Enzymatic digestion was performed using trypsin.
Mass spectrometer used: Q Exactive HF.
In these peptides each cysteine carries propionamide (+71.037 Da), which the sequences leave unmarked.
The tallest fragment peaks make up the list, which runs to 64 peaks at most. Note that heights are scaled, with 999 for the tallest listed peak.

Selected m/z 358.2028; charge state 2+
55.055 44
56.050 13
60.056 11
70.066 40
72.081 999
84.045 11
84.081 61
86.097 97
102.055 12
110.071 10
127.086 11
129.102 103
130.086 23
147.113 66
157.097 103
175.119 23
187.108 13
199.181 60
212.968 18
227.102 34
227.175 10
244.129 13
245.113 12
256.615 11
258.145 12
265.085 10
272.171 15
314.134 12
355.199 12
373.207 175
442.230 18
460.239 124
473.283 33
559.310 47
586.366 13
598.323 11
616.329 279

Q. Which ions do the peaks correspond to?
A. 147.113 is y1 +K | 373.207 is y3 +PE | 460.239 is y4 +S | 559.310 is y5 +V | 616.329 is y6 +G | 157.097 is b2 +VG | 130.086 is y1-NH3 | 258.145 is y2-H2O | 355.199 is y3-H2O | 442.230 is y4-H2O | 598.323 is y6-H2O | 129.102 is a2 | 187.108 is int. VS | 227.102 is int. PE | 244.129 is int. GVS | 314.134 is int. SPE | 70.066 is P immonium | 72.081 is V immonium | 84.045 is E-H2O immonium | 84.081 is K-NH3 immonium | 102.055 is E immonium

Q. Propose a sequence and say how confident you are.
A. VGVSPEK
Confidence: 99%

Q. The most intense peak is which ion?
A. For m/z 72.081, the assignment is V immonium: the immonium ion of valine.

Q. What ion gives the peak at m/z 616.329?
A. The signal at m/z 616.329 is annotated y6: the last 6 residues (GVSPEK), charge 1+.